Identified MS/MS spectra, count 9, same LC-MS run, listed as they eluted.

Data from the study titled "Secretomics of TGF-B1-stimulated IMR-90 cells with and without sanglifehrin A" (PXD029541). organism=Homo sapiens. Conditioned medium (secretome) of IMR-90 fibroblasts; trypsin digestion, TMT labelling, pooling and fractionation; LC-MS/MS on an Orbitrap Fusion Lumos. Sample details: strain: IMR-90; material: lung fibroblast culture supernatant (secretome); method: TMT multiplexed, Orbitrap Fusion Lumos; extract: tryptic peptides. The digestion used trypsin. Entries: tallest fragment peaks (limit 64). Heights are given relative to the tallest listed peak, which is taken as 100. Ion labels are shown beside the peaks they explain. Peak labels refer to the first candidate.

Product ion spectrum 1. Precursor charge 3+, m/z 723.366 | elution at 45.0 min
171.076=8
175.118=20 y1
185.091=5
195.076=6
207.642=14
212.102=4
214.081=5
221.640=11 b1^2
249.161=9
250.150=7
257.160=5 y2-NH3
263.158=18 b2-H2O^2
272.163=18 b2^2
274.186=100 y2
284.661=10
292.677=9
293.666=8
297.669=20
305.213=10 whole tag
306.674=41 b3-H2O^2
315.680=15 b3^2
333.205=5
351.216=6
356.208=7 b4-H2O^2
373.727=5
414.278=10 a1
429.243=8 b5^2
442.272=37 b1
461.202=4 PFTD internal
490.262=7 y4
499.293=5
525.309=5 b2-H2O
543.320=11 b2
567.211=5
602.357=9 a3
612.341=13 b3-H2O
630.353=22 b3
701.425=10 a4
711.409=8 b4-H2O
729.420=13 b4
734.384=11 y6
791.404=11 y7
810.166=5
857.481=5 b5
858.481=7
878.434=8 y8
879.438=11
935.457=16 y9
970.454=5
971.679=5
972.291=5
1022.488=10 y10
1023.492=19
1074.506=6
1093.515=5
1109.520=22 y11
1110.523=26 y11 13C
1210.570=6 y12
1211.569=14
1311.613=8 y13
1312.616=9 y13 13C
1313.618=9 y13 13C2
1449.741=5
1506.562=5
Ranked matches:
1. (+304.21)-HTSVQTTSSGSGPFTDVR [99%]
Mods: a TMTpro tag on the N-terminus
Protein match: Fibronectin (FN1, P02751)

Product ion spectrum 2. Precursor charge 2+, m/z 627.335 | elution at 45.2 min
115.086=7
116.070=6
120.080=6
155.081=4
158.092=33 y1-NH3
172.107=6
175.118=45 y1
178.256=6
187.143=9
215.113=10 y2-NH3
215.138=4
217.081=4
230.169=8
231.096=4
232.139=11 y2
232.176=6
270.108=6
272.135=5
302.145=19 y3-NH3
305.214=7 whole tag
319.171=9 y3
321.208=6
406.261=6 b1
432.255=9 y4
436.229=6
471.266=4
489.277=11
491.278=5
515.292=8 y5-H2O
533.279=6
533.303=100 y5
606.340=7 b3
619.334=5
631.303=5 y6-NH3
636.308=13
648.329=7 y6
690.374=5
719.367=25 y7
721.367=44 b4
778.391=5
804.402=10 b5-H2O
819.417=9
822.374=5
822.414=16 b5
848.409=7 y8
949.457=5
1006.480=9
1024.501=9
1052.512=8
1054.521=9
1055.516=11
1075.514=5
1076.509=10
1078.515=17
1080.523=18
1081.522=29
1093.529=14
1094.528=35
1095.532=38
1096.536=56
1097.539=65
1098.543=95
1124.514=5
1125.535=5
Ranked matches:
1. (+304.21)-TEADTISGR [99%]
Mods: a TMTpro tag on the N-terminus
Protein match: Olfactomedin-like protein 3 (OLFML3, Q9NRN5)

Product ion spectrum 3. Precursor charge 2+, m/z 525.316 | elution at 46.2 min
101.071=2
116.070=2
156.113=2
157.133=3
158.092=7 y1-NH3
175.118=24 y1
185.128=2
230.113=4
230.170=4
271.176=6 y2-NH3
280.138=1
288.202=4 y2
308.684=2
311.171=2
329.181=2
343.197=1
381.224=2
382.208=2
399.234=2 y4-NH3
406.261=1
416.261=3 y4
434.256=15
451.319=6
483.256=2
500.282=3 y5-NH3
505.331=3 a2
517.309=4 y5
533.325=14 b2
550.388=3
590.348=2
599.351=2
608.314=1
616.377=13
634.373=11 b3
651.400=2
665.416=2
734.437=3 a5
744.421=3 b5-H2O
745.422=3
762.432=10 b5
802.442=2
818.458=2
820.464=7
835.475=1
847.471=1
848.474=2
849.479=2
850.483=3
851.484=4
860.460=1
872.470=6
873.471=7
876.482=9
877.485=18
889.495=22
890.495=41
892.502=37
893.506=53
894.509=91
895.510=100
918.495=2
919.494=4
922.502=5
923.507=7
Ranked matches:
1. (+304.21)-DLTGALR [85%]
Mods: a TMTpro tag on the N-terminus
Protein match: Spectrin beta chain, non-erythrocytic 2 (SPTBN2, O15020)

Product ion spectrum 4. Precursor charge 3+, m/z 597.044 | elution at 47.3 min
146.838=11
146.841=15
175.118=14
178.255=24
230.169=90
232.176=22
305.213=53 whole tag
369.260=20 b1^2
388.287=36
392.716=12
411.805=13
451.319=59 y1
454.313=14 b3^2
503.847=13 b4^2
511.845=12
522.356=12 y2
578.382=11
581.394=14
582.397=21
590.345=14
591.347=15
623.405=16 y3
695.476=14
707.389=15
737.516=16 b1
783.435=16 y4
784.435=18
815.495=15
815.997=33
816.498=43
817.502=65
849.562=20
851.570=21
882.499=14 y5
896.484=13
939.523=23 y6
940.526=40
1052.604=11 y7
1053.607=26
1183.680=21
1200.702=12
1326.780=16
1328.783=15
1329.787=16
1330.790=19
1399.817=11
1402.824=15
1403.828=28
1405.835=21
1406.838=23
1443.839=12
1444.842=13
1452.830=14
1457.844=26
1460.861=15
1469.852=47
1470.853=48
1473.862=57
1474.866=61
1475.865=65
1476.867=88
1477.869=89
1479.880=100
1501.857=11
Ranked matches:
1. (+304.21)-K(+304.21)IGVC(+57.02)TAK(+304.21) [90%]
Mods: a TMTpro tag on the N-terminus, a TMTpro tag on K1, carbamidomethylation on C5 and a TMTpro tag on K8
Protein match: CCN family member 2 (CCN2, P29279)

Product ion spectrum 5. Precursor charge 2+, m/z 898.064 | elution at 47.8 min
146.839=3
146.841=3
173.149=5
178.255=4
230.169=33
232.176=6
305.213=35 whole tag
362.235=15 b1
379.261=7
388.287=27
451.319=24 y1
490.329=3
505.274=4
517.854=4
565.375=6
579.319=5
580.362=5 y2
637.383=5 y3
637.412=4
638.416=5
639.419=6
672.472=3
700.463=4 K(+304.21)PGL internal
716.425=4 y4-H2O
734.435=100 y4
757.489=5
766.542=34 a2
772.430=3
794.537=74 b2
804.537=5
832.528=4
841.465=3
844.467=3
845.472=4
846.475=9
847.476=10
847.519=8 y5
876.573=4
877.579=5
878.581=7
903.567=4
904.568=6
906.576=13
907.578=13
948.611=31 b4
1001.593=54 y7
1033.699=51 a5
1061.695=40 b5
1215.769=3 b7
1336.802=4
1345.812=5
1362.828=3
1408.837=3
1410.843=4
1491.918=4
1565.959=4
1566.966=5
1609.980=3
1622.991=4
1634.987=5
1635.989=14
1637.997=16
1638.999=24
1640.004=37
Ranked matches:
1. (+304.21)-GK(+304.21)PGLPGEK(+304.21) [99%]
Mods: a TMTpro tag on the N-terminus, a TMTpro tag on K2 and a TMTpro tag on K9
Protein match: Collagen alpha-1(VI) chain (COL6A1, P12109)

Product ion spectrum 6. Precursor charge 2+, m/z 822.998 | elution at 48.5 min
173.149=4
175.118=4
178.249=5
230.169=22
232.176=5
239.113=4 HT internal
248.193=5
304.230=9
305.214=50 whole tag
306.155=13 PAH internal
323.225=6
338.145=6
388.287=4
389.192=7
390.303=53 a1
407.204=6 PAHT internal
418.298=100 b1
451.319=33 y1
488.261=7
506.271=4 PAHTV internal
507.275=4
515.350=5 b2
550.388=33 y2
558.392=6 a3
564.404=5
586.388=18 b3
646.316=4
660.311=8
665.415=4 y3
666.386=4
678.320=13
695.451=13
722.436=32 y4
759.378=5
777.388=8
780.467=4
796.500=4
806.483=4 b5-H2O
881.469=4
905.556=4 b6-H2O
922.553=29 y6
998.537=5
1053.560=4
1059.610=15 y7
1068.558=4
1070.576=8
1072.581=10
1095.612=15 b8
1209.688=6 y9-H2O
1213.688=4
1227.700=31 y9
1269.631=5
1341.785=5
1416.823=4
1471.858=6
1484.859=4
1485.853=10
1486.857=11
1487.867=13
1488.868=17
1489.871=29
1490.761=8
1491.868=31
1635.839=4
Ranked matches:
1. (+304.21)-LPAHTVGDVK(+304.21) [99%]
Mods: a TMTpro tag on the N-terminus and a TMTpro tag on K10
Protein match: Progranulin (GRN, P28799)

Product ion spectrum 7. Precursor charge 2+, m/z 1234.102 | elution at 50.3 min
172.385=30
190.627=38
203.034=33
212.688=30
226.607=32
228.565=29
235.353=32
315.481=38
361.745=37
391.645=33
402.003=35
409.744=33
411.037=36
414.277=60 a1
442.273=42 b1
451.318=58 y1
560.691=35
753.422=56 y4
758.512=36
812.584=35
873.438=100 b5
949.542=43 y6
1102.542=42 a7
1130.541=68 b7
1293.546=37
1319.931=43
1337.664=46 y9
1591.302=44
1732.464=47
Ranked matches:
1. (+304.21)-HSQTDQEPMC(+57.02)PVGMNK(+304.21) [90%]
Mods: a TMTpro tag on the N-terminus, carbamidomethylation on C10 and a TMTpro tag on K16
Protein match: Collagen alpha-2(IV) chain (COL4A2, P08572)

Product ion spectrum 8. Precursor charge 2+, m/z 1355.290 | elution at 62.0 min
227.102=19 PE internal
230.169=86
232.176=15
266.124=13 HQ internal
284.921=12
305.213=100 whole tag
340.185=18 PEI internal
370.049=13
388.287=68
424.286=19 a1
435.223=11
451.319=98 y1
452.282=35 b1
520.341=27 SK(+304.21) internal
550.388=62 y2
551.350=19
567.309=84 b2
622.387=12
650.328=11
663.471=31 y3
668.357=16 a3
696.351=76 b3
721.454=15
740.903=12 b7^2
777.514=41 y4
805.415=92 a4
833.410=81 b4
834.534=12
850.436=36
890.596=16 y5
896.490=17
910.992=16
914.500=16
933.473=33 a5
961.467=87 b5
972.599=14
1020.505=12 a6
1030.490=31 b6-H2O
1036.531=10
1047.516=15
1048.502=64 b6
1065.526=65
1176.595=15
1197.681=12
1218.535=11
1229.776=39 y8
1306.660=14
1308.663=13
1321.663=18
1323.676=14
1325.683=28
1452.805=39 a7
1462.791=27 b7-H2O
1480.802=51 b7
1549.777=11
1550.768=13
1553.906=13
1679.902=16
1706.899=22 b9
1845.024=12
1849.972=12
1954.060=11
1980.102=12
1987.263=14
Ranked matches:
1. (+304.21)-FDEHQSK(+304.21)PEILNLVK(+304.21) [99%]
Mods: a TMTpro tag on the N-terminus, a TMTpro tag on K7 and a TMTpro tag on K15
Protein match: Collagen alpha-3(VI) chain (COL6A3, P12111)

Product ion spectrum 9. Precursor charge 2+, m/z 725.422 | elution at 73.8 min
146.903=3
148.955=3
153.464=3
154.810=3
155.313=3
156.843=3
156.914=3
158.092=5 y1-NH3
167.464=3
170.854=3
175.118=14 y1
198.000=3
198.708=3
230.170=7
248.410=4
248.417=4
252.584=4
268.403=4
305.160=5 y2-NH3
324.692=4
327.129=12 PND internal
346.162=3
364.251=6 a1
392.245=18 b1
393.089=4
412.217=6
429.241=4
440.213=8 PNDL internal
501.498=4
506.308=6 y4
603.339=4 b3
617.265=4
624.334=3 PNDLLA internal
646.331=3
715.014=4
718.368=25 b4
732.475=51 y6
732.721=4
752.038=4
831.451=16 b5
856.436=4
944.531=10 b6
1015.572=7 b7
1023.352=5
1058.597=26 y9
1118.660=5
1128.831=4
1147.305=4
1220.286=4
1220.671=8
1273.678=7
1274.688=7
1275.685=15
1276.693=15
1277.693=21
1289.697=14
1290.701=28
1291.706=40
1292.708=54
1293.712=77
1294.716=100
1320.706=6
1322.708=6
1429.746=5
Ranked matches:
1. (+304.21)-SPNDLLALFR [99%]
Mods: a TMTpro tag on the N-terminus
Protein match: Peroxidasin homolog (PXDN, Q92626)